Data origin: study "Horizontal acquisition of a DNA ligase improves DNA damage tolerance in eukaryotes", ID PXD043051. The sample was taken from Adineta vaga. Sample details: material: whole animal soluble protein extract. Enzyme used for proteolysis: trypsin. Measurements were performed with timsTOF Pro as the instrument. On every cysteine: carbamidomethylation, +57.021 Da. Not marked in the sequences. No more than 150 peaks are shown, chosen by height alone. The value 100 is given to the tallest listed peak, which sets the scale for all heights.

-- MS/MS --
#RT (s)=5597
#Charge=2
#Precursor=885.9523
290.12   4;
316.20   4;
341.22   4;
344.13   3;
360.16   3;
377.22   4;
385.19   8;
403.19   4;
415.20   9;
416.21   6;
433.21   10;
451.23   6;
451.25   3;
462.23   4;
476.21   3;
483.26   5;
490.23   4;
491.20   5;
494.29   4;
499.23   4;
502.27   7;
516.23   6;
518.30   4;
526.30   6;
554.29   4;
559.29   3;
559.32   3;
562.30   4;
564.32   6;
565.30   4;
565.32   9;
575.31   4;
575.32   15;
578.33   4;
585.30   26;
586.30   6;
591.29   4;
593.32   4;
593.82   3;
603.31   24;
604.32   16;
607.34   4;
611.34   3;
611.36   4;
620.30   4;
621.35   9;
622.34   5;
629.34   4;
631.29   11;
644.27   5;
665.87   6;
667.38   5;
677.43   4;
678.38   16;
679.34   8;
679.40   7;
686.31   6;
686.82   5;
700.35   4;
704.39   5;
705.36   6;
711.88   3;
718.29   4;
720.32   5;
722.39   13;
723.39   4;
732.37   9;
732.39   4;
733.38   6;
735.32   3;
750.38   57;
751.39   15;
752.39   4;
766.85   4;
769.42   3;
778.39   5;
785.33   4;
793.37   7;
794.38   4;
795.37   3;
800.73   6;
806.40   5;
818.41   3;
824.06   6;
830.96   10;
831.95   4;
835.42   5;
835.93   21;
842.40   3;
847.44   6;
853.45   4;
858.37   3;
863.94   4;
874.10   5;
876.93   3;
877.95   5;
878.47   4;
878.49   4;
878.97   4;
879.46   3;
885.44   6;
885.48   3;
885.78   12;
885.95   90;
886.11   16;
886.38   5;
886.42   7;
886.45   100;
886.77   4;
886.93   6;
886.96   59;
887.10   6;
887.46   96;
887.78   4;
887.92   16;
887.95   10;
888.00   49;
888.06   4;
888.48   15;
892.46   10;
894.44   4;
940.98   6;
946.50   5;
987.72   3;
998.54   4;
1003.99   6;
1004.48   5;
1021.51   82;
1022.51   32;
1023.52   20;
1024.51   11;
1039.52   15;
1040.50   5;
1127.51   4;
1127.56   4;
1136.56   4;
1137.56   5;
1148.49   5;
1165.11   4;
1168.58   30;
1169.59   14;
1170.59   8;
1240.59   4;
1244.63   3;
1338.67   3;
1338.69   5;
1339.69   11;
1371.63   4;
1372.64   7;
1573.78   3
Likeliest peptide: TPSFGLFPMDLYLNR (confidence 99%)
Bonds covered: 8 of 14
Ion assignments: y4 at 565.32, y5 at 678.38, y8 at 1021.51, y9 at 1168.58, y11 at 1338.69, y14 2+ at 835.42, b4 at 433.21, b5 at 490.23, b6 at 603.31, b7 at 750.38, b8 at 847.44, y8-H2O 2+ at 502.27, y13-NH3 2+ at 778.39, b4-H2O at 415.20, b6-H2O at 585.30, b7-H2O at 732.37, a5 at 462.23, a6 at 575.32, a7 at 722.39, precursor-H2O 2+ at 876.93, precursor 2+ at 885.95, MDL internal at 360.16, FPMD internal at 491.20, b6-H2O M+1 at 586.30, b6 M+1 at 604.32, a7 M+1 at 723.39, b7-H2O M+1 at 733.38, b7 M+1 at 751.39, b7 M+2 at 752.39, y8 M+1 at 1022.51, y8 M+2 at 1023.52, y9 M+1 at 1169.59, y9 M+2 at 1170.59